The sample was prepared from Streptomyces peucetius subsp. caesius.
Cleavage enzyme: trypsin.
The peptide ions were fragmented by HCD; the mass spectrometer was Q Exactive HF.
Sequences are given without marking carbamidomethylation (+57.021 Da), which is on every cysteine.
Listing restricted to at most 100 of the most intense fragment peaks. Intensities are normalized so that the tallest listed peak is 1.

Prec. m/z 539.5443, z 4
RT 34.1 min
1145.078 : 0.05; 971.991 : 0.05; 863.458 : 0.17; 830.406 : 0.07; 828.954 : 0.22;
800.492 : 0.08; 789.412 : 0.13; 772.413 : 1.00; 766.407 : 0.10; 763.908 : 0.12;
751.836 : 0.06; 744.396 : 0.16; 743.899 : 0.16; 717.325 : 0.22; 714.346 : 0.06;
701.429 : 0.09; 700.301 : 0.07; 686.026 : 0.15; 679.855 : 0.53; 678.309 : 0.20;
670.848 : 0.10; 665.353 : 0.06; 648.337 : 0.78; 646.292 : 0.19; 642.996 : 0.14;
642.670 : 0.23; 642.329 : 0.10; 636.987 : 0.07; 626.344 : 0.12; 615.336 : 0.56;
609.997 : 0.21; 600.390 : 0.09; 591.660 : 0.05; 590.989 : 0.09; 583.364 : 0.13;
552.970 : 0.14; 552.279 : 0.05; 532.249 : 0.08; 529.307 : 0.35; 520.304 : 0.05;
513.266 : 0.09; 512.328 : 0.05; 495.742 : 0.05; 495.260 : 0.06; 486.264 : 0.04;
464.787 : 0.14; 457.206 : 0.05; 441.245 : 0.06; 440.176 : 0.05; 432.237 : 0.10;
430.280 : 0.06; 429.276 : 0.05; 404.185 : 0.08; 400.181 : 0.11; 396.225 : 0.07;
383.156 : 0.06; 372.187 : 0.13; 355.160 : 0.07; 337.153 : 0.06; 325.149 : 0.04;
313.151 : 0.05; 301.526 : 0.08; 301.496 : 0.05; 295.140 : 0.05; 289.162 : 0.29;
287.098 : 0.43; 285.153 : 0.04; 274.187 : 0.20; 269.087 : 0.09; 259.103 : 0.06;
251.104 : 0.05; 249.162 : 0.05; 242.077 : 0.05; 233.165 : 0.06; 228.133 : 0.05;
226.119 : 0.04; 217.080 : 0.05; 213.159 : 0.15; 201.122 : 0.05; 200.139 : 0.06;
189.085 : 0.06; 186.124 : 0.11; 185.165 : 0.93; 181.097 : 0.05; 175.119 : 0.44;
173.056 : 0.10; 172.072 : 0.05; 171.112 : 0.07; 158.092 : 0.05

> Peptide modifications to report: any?
No, none.

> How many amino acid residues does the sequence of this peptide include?
The peptide is 21 residues long.

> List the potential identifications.
VLDGNLGKEGDEATGVAVVRR
Confidence: confident

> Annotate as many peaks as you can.
175.119 [y1], 600.390 [y5], 429.276 [y8²⁺], 464.787 [y9²⁺], 529.307 [y10²⁺], 615.336 [y12²⁺], 679.855 [y13²⁺], 743.899 [y14²⁺], 772.413 [y15²⁺], 828.954 [y16²⁺], 552.970 [y16³⁺], 590.989 [y17³⁺], 609.997 [y18³⁺], 971.991 [y19²⁺], 648.337 [y19³⁺], 686.026 [y20³⁺], 213.159 [b2], 158.092 [y1-NH3], 512.328 [y4-NH3], 583.364 [y5-NH3], 520.304 [y10-H2O²⁺], 670.848 [y13-H2O²⁺], 763.908 [y15-NH3²⁺], 185.165 [a2], 171.112 [internal LG], 172.072 [internal GN], 173.056 [internal DG], 186.124 [internal GK], 200.139 [internal NL-CO], 228.133 [internal NL], 287.098 [internal DGN], 372.187 [internal GKEG], 400.181 [internal LDGN], 744.396 [y14²⁺ isotope]

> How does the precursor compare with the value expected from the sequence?
The error is +4.1 ppm, given a calculated m/z of 539.5421.